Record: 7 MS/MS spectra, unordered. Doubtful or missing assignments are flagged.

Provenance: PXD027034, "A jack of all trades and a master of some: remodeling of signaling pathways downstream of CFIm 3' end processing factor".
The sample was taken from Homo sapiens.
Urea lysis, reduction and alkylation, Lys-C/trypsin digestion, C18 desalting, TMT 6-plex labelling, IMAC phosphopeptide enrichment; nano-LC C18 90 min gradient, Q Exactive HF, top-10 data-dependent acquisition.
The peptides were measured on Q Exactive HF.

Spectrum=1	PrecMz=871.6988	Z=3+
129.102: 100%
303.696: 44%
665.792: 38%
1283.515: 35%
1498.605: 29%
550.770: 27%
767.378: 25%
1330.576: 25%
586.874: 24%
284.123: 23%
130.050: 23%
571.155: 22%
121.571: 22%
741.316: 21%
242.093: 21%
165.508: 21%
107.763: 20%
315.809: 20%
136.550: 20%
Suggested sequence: no reliable match

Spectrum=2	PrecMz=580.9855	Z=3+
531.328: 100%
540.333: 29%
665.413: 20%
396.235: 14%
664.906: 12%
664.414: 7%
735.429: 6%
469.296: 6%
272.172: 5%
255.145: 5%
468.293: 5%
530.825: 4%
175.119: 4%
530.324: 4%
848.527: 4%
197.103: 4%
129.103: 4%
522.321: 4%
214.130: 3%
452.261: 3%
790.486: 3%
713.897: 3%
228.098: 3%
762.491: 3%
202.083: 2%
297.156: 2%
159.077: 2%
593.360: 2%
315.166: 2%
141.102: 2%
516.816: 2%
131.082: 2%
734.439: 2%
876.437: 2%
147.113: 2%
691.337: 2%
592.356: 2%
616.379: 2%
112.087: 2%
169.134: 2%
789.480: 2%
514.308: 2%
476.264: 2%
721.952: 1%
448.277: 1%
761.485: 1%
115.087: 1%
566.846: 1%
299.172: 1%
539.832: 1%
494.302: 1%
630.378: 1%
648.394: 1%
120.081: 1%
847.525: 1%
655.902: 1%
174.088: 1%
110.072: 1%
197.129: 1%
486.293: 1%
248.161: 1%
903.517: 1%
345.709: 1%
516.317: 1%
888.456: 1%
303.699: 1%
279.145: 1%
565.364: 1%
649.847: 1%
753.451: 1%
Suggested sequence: no reliable match

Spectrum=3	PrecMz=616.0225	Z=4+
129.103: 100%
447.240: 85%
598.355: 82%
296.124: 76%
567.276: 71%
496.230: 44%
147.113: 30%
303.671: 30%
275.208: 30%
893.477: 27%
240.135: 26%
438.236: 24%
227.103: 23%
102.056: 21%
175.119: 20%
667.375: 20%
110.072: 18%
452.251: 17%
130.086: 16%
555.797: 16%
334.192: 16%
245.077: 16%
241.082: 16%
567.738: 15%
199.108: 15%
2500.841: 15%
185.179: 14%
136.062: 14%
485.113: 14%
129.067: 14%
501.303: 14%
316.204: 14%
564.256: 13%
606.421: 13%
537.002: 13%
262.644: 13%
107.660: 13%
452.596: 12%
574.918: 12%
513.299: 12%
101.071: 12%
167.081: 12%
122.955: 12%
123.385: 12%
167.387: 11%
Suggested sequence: unidentified

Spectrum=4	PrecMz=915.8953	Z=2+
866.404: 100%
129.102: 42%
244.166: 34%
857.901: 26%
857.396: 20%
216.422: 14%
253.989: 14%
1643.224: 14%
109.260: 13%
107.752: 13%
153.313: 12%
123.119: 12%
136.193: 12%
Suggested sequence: not identified

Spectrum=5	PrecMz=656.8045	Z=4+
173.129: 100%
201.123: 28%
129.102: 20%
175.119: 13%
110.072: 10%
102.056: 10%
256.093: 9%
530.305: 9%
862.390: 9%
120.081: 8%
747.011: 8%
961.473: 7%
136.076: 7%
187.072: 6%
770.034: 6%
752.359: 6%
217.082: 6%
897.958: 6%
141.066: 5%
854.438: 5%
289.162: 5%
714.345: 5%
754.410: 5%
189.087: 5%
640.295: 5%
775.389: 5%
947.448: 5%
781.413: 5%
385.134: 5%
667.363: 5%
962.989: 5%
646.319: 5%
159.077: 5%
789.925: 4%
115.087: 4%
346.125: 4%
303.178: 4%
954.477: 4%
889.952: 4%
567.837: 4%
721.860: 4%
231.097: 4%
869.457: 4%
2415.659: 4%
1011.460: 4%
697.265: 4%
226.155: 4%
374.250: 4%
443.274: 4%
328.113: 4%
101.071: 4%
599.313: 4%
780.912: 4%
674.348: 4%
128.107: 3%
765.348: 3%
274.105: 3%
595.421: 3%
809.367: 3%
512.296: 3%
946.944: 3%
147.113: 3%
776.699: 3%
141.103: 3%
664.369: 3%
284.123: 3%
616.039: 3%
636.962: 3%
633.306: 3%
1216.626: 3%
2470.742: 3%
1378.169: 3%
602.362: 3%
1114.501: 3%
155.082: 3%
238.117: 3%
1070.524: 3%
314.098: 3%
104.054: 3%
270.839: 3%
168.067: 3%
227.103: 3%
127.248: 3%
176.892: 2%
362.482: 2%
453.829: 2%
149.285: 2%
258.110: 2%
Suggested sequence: SIADSEESEAYKSLFTTHSS(+79.97)AKR
How sure: 0.80
Other candidates: SIADSEESEAYKSLFTTHS(+79.97)SAKR (confidence 0.20)
Identified fragments (top candidate): 102.056 is Imm-E, 110.072 is Imm-H, 120.081 is Imm-F, 136.076 is Imm-Y, 159.077 is AD-CO internal, 173.129 is a2+, 175.119 is y1+, 187.072 is AD internal, 189.087 is SE-CO internal, 201.123 is b2+, 217.082 is SE internal, 256.093 is ADS-H2O internal, 274.105 is ADS internal, 328.113 is SEE-H2O internal, 346.125 is SEE internal, 374.250 is y3+, 443.274 is y4-H3PO4+, 530.305 is y5-H3PO4+, 667.363 is y6-H3PO4+, 721.860 is y12++, 754.410 is y13-H3PO4++, 765.348 is y6+, 789.925 is y14-H3PO4++, 854.438 is y15-H3PO4++, 869.457 is y8-H3PO4+, 897.958 is y16-H3PO4++, 946.944 is y16++, 947.448 is y16++ isotope, 1011.460 is y17++, 1070.524 is y19-H3PO4++, 1114.501 is y9+, 1216.626 is y11-H3PO4+

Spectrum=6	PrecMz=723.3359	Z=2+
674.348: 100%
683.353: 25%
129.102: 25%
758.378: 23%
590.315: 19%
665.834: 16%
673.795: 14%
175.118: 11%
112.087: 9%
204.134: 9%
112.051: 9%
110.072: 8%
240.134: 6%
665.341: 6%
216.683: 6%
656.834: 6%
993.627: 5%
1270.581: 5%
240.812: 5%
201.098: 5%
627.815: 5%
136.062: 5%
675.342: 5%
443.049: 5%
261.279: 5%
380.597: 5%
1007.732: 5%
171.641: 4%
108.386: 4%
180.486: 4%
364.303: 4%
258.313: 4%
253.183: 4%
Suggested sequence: none found

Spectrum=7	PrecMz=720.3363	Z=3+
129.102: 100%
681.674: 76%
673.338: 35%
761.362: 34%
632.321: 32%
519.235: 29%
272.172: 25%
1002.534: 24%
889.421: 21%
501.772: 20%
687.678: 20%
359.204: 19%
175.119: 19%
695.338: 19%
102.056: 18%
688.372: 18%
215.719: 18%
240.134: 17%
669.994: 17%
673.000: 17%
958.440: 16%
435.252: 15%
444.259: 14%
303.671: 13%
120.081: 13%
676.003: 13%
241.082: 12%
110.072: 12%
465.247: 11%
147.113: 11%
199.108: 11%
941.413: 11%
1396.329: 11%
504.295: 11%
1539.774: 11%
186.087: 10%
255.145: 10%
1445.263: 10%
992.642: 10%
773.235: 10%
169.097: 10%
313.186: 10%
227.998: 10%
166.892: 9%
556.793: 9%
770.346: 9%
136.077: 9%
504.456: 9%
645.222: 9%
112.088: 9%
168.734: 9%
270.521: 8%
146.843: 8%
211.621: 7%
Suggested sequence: FSRLPSKADTS(+79.97)QEIC(+57.02)SPR
How sure: 0.90
Other candidates: FSRLPSKADT(+79.97)SQEIC(+57.02)SPR (confidence 0.10)
Molecular formula: C87H144N27O33PS
Error: -0.3 ppm
Intensity explained: 40%
Identified fragments (top candidate): 102.056 is Imm-E, 112.088 is Imm-R-NH3, 120.081 is Imm-F, 175.119 is y1+, 255.145 is y2-NH3+, 272.172 is y2+, 313.186 is PSK internal, 359.204 is y3+, 435.252 is b8-H2O++, 444.259 is b8++, 501.772 is b9++, 504.295 is b4+, 519.235 is y4+, 632.321 is y5+, 687.678 is prec-H3PO4+++, 688.372 is b6+, 761.362 is y6+, 889.421 is y7+, 958.440 is y8-H3PO4+, 1002.534 is b9+